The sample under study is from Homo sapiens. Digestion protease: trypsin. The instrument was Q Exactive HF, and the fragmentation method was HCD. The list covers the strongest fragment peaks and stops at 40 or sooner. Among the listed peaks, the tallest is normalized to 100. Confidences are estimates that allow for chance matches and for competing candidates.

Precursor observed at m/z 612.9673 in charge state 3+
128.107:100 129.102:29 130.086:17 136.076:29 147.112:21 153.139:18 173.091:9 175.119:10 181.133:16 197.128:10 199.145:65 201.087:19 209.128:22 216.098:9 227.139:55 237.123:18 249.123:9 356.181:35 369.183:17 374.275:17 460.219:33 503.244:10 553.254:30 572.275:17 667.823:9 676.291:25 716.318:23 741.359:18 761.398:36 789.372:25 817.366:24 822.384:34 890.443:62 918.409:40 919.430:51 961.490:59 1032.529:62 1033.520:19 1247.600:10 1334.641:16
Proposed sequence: [+42.0106]-LAEFSSQAAEEEEKVK
Posterior probability: 80%
Next best: none close
Observed mass: 1835.880 Da
Explained peaks:
128.107 100 a(1)
129.102 29 y(1)-H2O
130.086 17 y(1)-NH3
136.076 29 unassigned
147.112 21 y(1)
153.139 18 unassigned
173.091 9 internal-AE-CO
175.119 10 unassigned
181.133 16 unassigned
197.128 10 unassigned
199.145 65 a(2)
201.087 19 internal-AE
209.128 22 b(2)-H2O
216.098 9 internal-SQ
227.139 55 b(2)
237.123 18 unassigned
249.123 9 unassigned
356.181 35 b(3)
369.183 17 unassigned
374.275 17 y(3)
460.219 33 unassigned
503.244 10 b(4)
553.254 30 unassigned
572.275 17 b(5)-H2O
667.823 9 y(12)++
676.291 25 unassigned
716.318 23 unassigned
741.359 18 y(13)++
761.398 36 y(6)
789.372 25 unassigned
817.366 24 unassigned
822.384 34 unassigned
890.443 62 y(7)
918.409 40 unassigned
919.430 51 unassigned
961.490 59 y(8)
1032.529 62 y(9)
1033.520 19 unassigned
1247.600 10 y(11)
1334.641 16 y(12)